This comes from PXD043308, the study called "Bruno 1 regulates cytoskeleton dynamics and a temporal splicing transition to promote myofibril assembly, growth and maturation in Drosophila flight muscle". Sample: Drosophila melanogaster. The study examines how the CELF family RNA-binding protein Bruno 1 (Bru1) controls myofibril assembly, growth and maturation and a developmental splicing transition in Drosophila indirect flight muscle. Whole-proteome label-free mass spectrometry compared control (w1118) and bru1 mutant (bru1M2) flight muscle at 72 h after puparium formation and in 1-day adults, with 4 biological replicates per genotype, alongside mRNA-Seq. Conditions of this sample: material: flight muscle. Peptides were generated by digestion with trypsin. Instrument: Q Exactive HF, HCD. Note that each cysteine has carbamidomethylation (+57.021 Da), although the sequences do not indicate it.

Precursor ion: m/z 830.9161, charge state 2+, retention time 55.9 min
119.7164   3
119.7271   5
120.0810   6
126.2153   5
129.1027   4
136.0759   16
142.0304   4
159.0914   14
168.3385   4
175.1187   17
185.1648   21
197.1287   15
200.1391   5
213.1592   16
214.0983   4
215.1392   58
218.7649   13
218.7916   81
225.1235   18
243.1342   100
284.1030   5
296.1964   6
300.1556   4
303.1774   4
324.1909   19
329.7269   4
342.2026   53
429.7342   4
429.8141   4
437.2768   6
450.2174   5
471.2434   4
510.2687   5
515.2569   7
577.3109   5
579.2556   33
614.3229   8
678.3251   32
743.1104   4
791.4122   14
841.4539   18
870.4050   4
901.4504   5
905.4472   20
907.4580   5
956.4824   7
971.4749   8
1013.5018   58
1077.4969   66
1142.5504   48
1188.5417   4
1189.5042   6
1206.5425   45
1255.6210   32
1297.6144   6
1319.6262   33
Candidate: ELVLEGDNLVEM(+15.99)QR [99%]
Mods: oxidation on M12
Chemical formula: C69H117N19O26S
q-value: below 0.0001
Protein: Acetyl-CoA carboxylase, isoform A (Acc, A1Z784)
Residues: 1768-1781
Species: Drosophila melanogaster
Measured neutral mass: 1659.818 Da
Order taken from the database: E1-L2, G6-D7
Assignments:
119.7164   3 unassigned
119.7271   5 unassigned
120.0810   6 unassigned
126.2153   5 unassigned
129.1027   4 unassigned
136.0759   16 unassigned
142.0304   4 unassigned
159.0914   14 unassigned
168.3385   4 unassigned
175.1187   17 y1
185.1648   21 int(LV-CO)
197.1287   15 unassigned
200.1391   5 unassigned
213.1592   16 int(LV)
214.0983   4 unassigned
215.1392   58 a2
218.7649   13 unassigned
218.7916   81 unassigned
225.1235   18 b2-H2O
243.1342   100 b2
284.1030   5 unassigned
296.1964   6 unassigned
300.1556   4 int(LEG)
303.1774   4 y2
324.1909   19 b3-H2O
329.7269   4 unassigned
342.2026   53 b3
429.7342   4 unassigned
429.8141   4 unassigned
437.2768   6 b4-H2O
450.2174   5 y3
471.2434   4 unassigned
510.2687   5 unassigned
515.2569   7 y4-CH4SO
577.3109   5 unassigned
579.2556   33 y4
614.3229   8 y5-CH4SO
678.3251   32 y5
743.1104   4 unassigned
791.4122   14 y6
841.4539   18 y7-CH4SO
870.4050   4 unassigned
901.4504   5 unassigned
905.4472   20 y7
907.4580   5 unassigned
956.4824   7 y8-CH4SO
971.4749   8 unassigned
1013.5018   58 y9-CH4SO
1077.4969   66 y9
1142.5504   48 y10-CH4SO
1188.5417   4 y10-H2O
1189.5042   6 y10-NH3
1206.5425   45 y10
1255.6210   32 y11-CH4SO
1297.6144   6 unassigned
1319.6262   33 y11